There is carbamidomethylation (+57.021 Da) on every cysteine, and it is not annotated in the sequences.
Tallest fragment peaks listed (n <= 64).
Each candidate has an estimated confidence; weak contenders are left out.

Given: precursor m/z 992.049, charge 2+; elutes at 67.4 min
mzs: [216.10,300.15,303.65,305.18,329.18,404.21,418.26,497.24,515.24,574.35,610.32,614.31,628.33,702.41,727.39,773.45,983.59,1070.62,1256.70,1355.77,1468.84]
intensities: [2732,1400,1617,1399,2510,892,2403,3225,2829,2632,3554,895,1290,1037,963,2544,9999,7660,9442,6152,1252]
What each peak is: y3 = 305.18 | y4 = 418.26 | y6 = 574.35 | y7 = 702.41 | y8 = 773.45 | y10 = 983.59 | y11 = 1070.62 | y12 = 1256.70 | y13 = 1355.77 | y14 = 1468.84 | b3 = 300.15 | b5 = 515.24 | b6 = 628.33 | b7 = 727.39 | b5-H2O = 497.24 | b6-H2O = 610.32 | int SQ = 216.10 | int LSQ = 329.18
Best candidate: EGLSQIVWSPIAQGVLTGK
Certainty: near certain, 99%
Modifications: none | Molecular formula: C90H147N23O27 | Share of listed intensity explained: 95% | Cleavages seen: 11 of 18 | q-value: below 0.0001 | Protein's organism: Amycolatopsis mediterranei | Residues whose order the peaks leave open: E1-L3, S4-Q5, P10-I11, G14-V15, T17-K19

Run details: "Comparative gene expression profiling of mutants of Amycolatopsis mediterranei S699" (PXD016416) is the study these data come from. The specimen is from Amycolatopsis mediterranei S699. Conditions of this sample: material: cells. Digestion protease: trypsin. Spectra from Q Exactive.